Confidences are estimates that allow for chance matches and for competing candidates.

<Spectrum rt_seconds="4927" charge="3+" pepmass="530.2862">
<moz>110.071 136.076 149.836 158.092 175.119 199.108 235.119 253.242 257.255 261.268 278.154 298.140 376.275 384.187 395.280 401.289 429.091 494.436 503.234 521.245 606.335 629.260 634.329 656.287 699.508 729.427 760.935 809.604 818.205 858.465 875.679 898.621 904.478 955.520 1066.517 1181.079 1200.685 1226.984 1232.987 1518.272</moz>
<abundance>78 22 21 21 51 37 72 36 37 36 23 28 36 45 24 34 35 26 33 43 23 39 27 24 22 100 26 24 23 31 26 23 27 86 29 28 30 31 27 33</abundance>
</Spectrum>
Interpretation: HPGTQLPEAQEIIR - 99%
Mods: none | Precursor error: -0.1 ppm | Matched intensity: 47% | Backbone bonds with an ion: 7 of 13 | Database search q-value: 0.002 | Protein match: Uncharacterized protein (MGAL_10B001404, A0A8B6CWY0) | Organism: Mytilus galloprovincialis | Precursor neutral mass: 1587.837 Da
Annotation: 110.071 (H immonium); 158.092 (y(1)-NH3); 175.119 (y(1)); 235.119 (b(2)); 298.140 (int PEA); 384.187 (int PGTQ); 401.289 (y(3)); 503.234 (b(5)-H2O); 521.245 (b(5)); 606.335 (a(6)); 634.329 (b(6)); 729.427 (y(6)); 858.465 (y(7)); 955.520 (y(8))

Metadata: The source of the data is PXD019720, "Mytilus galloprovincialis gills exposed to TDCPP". Taxon: Mytilus galloprovincialis. Sample details: run type: fraction series; material: gills; mixed conditions: control, solvent control (acetone) and TDCPP 10 µg/L at 7 and 28 days; extract: high pH reversed-phase peptide fraction; fraction: fraction 1. Digestion protease: trypsin. Mass spectrometer used: LTQ Orbitrap Elite.